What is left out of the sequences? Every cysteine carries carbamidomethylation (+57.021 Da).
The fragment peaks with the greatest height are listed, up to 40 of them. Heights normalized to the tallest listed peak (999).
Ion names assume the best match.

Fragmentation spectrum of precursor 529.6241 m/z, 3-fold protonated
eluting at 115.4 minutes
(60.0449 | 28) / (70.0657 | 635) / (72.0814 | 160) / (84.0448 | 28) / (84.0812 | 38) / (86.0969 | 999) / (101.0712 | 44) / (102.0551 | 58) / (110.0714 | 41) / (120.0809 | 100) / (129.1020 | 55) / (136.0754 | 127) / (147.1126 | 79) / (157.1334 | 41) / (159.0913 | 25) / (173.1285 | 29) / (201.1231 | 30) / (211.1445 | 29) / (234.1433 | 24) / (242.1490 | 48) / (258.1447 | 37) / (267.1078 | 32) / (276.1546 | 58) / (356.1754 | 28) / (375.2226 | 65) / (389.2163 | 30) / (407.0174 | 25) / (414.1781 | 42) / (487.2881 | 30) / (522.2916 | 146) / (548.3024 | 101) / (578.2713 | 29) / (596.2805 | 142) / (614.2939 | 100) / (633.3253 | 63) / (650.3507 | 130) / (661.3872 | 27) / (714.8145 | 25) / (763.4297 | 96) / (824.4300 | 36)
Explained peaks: 147.1126 y1 +K; 276.1546 y2 +E; 375.2226 y3 +V; 522.2916 y4 +F; 650.3507 y5 +Q; 763.4297 y6 +L; 487.2881 y8²⁺ +PL; 267.1078 b2 +EH; 414.1781 b3 +F; 614.2939 b5 +LS; 356.1754 b6²⁺ +P; 824.4300 b7 +L; 129.1020 y1-H2O; 258.1447 y2-H2O; 633.3253 y5-NH3; 596.2805 b5-H2O; 102.0551 a1; 173.1285 int LS-CO; 201.1231 int LS; 211.1445 int PL; 242.1490 int LQ; 389.2163 int LQF; 60.0449 immonium S; 70.0657 immonium P; 72.0814 immonium V; 84.0448 immonium E-H2O; 84.0812 immonium K-NH3; 86.0969 immonium L/I; 101.0712 immonium Q; 110.0714 immonium H; 120.0809 immonium F
ID: EHFLSPLLQFVEK
Confidence: 0.99
Modified residues: none | Chemical formula: C76H115N17O20 | Monoisotopic mass: 1585.8504 Da | Mass error: +0.0 ppm | Matched intensity: 89% | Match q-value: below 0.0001 | Source protein: Ca3427-like PBP 2 domain-containing protein (CNAG_04749, J9W0B9) | Protein positions: 12-24 | Species: Cryptococcus neoformans | Measured neutral mass: 1585.850 Da | Residues the ladder does not order: E1-H2, L4-S5

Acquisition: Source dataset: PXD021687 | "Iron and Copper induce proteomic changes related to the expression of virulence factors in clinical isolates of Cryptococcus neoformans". The analysed material came from Cryptococcus neoformans VNI. The sample was digested using trypsin. Measurements were performed with Q Exactive HF as the instrument.